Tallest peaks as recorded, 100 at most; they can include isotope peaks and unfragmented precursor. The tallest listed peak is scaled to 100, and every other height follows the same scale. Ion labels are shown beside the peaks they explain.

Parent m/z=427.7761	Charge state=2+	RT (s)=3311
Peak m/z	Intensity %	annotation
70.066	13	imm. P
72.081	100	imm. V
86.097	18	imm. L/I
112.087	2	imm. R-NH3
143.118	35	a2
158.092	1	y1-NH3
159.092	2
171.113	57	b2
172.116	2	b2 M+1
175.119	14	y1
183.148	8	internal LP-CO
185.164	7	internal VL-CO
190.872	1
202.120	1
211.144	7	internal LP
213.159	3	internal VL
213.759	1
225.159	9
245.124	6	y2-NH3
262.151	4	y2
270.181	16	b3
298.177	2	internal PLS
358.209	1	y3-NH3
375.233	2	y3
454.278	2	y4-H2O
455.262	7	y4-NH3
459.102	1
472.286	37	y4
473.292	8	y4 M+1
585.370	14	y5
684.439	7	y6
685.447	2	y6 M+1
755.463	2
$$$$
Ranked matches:
1. VAVLPLSR: high
PTMs: none
Chemical formula: C39H71N11O10
Calculated monoisotopic mass: 853.5385 Da
Precursor error: -1.0 ppm
Intensity explained: 95%
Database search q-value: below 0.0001
Neutral mass: 853.538 Da

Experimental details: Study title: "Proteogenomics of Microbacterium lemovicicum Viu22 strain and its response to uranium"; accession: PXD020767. Source species: Microbacterium sp. LEw-1055. Digestion enzyme: trypsin. Spectra from Q Exactive HF.